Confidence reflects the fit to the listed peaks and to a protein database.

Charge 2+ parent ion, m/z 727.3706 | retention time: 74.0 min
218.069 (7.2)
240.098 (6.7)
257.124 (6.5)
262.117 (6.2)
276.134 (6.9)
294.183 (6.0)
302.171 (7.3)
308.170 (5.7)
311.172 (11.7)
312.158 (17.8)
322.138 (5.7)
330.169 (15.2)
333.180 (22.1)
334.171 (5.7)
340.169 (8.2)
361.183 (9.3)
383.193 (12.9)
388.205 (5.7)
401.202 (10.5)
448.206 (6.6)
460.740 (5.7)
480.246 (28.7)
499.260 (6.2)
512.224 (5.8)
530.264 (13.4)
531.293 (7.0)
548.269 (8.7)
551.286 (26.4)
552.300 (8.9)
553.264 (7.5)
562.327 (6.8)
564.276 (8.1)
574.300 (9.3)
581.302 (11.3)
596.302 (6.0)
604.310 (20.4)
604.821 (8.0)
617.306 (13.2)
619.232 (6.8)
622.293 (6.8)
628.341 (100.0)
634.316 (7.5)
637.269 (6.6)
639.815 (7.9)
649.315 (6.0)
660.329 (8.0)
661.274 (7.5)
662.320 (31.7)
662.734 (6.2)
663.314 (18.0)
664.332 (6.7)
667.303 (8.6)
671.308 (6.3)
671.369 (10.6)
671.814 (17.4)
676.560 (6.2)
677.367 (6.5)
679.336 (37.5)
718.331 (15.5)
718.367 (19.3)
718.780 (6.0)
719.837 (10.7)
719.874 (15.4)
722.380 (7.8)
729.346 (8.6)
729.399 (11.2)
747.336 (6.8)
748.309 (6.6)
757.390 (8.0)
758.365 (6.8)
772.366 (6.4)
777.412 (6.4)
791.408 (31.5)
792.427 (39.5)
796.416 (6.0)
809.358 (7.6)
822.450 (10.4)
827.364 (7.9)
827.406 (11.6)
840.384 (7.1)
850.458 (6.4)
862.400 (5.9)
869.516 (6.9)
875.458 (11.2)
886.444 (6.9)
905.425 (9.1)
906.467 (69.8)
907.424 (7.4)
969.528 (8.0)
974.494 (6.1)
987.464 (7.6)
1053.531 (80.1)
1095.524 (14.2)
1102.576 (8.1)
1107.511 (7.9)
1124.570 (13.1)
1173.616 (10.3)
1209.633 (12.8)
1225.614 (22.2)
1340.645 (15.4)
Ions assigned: y9 (1053.531) | y8 (906.467) | y7 (792.427) | y6 (679.336) | b6 (662.320) | y4 (480.246) | y5 (551.286) | y11 (1225.614) | y3 (333.180) | y11-H2O++ (604.310) | precursor-H2O++ (718.367) | b3-H2O (312.158) | y12 (1340.645) | b3 (330.169) | b5-H2O (530.264) | y10 (1124.570) | b4-H2O (383.193) | b4 (401.202) | b5 (548.269) | y6++ (340.169) | b7-H2O (757.390) | a6 (634.316) | a3 (302.171) | b8-NH3 (886.444) | b7-NH3 (758.365) | internal-FN (262.117) | b9 (974.494) | y7-NH3++ (388.205)
Proposed peptide: LDTAFNLQAFEGK
Confidence: 0.99
Modifications: none; Calculated mass: 1452.7249 Da; Precursor mass error: +1.2 ppm; Explained intensity: 44%; Cleavages seen: 10 of 12; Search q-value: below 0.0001; Protein: 2-oxoglutarate dehydrogenase-like, mitochondrial (OGDHL, Q9ULD0); Protein positions: 996-1008; Protein's organism: Homo sapiens; Precursor neutral mass: 1452.727 Da; Order not shown by the fragments: E11-K13

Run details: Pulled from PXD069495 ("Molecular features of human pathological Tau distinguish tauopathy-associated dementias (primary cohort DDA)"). The sample was obtained from Homo sapiens. Sample conditions: material: cerebral cortex; clinical group: chronic traumatic encephalopathy; extract: sarkosyl-insoluble fraction. Digested with trypsin. Run on timsTOF Pro.